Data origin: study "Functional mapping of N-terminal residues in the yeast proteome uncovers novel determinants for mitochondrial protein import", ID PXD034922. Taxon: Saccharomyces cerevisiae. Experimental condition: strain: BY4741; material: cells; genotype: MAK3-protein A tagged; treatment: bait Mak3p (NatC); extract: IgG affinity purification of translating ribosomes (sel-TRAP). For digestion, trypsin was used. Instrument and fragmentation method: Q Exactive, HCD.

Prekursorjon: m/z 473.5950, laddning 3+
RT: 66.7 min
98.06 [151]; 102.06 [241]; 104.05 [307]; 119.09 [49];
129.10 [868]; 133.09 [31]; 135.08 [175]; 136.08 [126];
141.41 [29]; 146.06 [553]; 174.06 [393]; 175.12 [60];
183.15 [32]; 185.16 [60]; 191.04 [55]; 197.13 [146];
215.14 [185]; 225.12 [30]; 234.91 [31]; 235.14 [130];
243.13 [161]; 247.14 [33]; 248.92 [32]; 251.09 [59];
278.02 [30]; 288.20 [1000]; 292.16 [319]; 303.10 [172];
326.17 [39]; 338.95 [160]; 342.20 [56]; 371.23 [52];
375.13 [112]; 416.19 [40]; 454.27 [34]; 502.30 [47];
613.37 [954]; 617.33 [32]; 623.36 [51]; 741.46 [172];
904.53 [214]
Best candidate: (+42.01)-MEIVYKPLDIR, confident, 99%
Modified residues: acetylation on the N-terminus | Calculated mass: 1417.7639 Da | Precursor error: -0.5 ppm | Matched intensity: 70% | Cleavages seen: 8 of 10 | Organism: Saccharomyces cerevisiae | Neutral mass: 1417.763 Da
Peak annotations: 288.20 y2+ | 613.37 y5+ | 146.06 a1+ | 174.06 b1+ | 292.16 internal YK | 104.05 Imm-M | 102.06 Imm-E | 904.53 y7+ | 215.14 internal EI-CO | 741.46 y6+ | 303.10 b2+ | 243.13 internal EI | 136.08 Imm-Y | 175.12 y1+ | 342.20 internal EIV | 371.23 y6++ | 623.36 y10++ | 502.30 y8++ | 416.19 b3+ | 326.17 internal PLD | 454.27 internal KPLD | 225.12 internal EI-H2O